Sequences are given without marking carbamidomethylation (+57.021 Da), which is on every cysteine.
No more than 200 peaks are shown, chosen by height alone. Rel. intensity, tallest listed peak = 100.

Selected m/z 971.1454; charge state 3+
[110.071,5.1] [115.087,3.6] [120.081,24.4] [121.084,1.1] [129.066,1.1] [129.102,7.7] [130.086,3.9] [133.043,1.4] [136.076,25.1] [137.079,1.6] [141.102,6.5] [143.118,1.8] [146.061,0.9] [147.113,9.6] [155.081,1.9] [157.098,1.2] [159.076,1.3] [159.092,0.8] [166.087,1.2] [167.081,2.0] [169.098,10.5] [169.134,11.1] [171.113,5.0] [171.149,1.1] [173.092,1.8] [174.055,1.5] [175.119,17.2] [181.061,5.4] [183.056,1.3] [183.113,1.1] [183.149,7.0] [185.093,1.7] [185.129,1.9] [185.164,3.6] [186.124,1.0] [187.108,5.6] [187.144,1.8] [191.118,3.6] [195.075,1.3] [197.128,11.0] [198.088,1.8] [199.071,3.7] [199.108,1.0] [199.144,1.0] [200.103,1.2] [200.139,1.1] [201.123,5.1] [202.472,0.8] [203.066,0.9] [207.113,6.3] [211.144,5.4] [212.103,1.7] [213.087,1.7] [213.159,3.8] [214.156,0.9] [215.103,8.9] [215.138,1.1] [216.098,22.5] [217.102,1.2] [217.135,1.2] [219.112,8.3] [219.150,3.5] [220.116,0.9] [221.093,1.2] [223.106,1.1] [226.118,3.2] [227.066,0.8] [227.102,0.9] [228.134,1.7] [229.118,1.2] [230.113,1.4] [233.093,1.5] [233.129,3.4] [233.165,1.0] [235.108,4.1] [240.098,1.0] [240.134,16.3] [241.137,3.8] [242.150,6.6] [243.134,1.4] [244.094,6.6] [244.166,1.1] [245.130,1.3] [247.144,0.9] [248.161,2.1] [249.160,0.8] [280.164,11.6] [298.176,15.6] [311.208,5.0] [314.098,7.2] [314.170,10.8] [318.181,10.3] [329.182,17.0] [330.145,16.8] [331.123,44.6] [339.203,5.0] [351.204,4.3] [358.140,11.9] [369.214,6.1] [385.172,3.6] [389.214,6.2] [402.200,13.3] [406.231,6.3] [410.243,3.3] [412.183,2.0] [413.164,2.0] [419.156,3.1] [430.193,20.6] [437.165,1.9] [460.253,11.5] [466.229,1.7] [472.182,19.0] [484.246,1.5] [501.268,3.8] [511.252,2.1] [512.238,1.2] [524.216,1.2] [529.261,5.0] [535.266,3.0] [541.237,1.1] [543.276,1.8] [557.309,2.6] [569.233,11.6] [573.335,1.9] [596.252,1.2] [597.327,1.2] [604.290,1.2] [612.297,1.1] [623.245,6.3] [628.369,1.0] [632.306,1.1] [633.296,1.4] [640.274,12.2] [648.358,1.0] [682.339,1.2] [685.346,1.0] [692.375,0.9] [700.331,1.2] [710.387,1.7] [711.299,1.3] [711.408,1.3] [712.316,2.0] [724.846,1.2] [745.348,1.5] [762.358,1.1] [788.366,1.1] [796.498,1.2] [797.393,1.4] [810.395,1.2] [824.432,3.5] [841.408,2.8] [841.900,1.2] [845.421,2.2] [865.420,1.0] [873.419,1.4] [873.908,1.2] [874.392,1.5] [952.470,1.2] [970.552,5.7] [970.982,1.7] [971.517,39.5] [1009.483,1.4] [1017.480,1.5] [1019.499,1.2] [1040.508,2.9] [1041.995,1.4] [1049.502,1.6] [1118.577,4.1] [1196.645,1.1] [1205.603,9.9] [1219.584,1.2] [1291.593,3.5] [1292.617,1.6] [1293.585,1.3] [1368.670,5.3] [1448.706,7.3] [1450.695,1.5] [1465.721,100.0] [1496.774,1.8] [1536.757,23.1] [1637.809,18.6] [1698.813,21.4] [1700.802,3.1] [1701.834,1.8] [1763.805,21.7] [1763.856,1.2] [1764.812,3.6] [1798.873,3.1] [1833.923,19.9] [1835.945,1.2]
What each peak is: y1 +R = 175.12 | y3 +VD = 389.21 | y4 +A = 460.25 | y5 +L = 573.34 | y6 +H = 710.39 | y7 +N = 824.43 | y9 +FF = 1118.58 | y10 +S = 1205.60 | y11 +Y = 1368.67 | y12 +P = 1465.72 | y13 +A = 1536.76 | y14 +T = 1637.81 | y16 +PV = 1833.92 | b2 +SQ = 216.10 | b3 +D = 331.12 | b4 +V = 430.19 | b5 +V = 529.26 | y12-17 = 1448.71 | y12-17(2+) = 724.85 | y14-18(2+) = 810.40 | y18-18(2+) = 1009.48 | b2-18 = 198.09 | b2-17 = 199.07 | b3-17 = 314.10 | b4-18 = 412.18 | b4-17 = 413.16 | b5-18 = 511.25 | b5-17 = 512.24 | a4 = 402.20 | a5 = 501.27 | internal AP-28 = 141.10 | internal AV-28 = 143.12 | internal TA-18 = 155.08 | internal AP = 169.10 | internal PV-28 = 169.13 | internal AV = 171.11 | internal VV-28 = 171.15 | internal TA = 173.09 | internal LS-18 = 183.11 | internal DP-28 = 185.09 | internal LA = 185.13 | internal VL-28 = 185.16 | internal DV-28 = 187.11 | internal PV = 197.13 | internal VV = 199.14 | internal LS = 201.12 | internal SD = 203.07 | internal SF-28 = 207.11 | internal DP = 213.09 | internal VL = 213.16 | internal DV = 215.10 | internal SF = 235.11 | internal QD = 244.09 | internal PVT-18 = 280.16 | internal PVT = 298.18 | internal DVV = 314.17 | internal PVTA = 369.21 | internal SFSD = 437.17 | imm. H = 110.07 | imm. F = 120.08 | imm. Y = 136.08 | imm. F+i = 121.08 | imm. Y+i = 137.08 | b2+i = 217.10
Candidate: SQDVVLSFSDPVTAPYSFFNHLAVDR
ID confidence: almost certain
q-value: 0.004; Specificity: one end was not made by the enzyme; Residues whose order the peaks leave open: S1-Q2, L6-D10, P11-V12, V24-D25

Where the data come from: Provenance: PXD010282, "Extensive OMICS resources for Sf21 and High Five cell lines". Species in the dataset: Spodoptera frugiperda and Trichoplusia ni. Experimental condition: strain: Sf21; material: cells; extract: tryptic peptides, high pH reversed-phase prefractionated; method: MaxQuant Andromeda peak list, HCD FTMS. The enzyme used for digestion was trypsin. Fragment peaks have been charge-reduced to 1+ wherever their charge could be determined.